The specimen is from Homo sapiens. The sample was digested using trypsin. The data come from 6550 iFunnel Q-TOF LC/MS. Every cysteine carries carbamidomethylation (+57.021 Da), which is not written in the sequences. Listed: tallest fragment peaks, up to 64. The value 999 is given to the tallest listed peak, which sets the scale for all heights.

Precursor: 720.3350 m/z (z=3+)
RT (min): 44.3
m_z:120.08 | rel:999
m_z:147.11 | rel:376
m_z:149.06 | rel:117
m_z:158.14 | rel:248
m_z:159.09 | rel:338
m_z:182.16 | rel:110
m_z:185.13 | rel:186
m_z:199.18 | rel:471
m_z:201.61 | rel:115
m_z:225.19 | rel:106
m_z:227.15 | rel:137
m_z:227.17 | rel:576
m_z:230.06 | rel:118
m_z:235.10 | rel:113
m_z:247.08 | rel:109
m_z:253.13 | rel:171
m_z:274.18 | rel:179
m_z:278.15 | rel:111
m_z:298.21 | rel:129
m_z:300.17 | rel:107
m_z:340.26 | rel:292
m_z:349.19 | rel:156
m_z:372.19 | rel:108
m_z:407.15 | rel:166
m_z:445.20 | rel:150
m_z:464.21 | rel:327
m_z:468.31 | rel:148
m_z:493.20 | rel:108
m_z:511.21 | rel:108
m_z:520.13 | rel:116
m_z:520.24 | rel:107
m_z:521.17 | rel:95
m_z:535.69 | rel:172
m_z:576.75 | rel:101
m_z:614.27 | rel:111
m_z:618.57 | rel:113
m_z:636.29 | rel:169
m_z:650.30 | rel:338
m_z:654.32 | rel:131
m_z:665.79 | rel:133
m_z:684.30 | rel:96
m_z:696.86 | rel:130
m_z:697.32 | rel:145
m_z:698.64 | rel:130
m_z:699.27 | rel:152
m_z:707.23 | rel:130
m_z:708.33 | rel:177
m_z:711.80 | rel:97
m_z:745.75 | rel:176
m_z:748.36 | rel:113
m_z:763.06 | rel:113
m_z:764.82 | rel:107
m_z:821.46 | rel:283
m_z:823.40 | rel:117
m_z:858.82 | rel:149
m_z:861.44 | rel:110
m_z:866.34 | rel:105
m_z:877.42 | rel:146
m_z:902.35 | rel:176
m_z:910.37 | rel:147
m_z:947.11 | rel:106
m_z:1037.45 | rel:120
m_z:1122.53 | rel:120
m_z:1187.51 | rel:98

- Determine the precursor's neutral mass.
  Computed: 2157.983 Da. Method: (m/z − 1.00728) × 3.

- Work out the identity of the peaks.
  y1 (147.11), y2 (278.15), y3 (349.19), y4 (464.21), y5 (650.30), y7 (877.42), y8 (1037.45), y12++ (764.82), y15++ (910.37), b2 (227.17), b3 (340.26), b5 (468.31), b8 (861.44), b10 (1122.53), y14-NH3++ (866.34), a2 (199.18), internal LA (185.13), internal LLA (298.21), internal IW (300.17), internal AGYD (407.15), imm F (120.08), imm W (159.09)

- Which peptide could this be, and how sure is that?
  LLLAGYDDFNCNIWDAMK, secure, 99%